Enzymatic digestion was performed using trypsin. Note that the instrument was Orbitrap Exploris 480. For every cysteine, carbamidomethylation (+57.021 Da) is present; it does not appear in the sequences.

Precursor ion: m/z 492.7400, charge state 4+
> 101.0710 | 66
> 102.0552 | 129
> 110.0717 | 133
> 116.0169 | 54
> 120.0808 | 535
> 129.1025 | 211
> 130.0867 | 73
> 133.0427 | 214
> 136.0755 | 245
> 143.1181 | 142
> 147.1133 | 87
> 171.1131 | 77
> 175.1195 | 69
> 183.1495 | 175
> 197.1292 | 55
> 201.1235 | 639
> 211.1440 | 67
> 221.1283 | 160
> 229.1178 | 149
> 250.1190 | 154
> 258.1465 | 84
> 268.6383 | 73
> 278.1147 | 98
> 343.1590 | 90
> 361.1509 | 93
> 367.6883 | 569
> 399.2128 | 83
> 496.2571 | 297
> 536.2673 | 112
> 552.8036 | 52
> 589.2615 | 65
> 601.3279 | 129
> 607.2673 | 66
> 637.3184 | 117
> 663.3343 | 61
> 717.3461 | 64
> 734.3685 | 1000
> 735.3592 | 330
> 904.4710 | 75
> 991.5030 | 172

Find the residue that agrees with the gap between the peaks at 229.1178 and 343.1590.
Between the peaks lies a gap of 114.0412, matching asparagine (N), for which the residue mass is 114.0429.

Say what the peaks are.
175.1195 (y1), 399.2128 (y3), 536.2673 (y4), 268.6383 (y4++), 637.3184 (y5), 734.3685 (y6), 367.6883 (y6++), 904.4710 (y8), 991.5030 (y9), 496.2571 (y9++), 552.8036 (y10++), 601.3279 (y11++), 229.1178 (b2), 343.1590 (b3), 607.2673 (b5), 717.3461 (y6-NH3), 589.2615 (b5-H2O), 201.1235 (a2), 143.1181 (GI-CO internal), 171.1131 (GI internal), 183.1495 (PL-CO internal), 211.1440 (PL internal), 250.1190 (NY-CO internal), 258.1465 (LSG internal), 278.1147 (NY internal), 110.0717 (imm. H), 133.0427 (imm. C(cam)), 136.0755 (imm. Y)

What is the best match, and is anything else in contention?
DINYTCPLSGIPTHHSR
Confidence: 99%

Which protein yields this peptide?
Protein MSS51, mitochondrial (MSS51, P32335), residues 91 to 107.

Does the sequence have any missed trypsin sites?
None present.